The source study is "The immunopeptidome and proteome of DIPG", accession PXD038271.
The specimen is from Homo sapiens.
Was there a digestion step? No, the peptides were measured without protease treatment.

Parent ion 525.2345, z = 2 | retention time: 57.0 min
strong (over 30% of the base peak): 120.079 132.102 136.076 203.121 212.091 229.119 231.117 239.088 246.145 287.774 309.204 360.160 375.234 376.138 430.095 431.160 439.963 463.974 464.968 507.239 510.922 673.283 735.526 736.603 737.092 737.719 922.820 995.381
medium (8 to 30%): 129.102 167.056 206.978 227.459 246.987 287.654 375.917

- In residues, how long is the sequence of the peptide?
  9 residues long.

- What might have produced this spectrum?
  MVEEPSMNL (0.99)

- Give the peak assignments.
  y1+	132.102
a2+	203.121
y2-NH3+	229.119
b2+	231.117
y2+	246.145
b3+	360.160
b6+	673.283

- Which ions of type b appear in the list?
  b2, b3 and b6.

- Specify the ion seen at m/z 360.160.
  Peak m/z 360.160 -> b3+: the first 3 residues (MVE), charge 1+.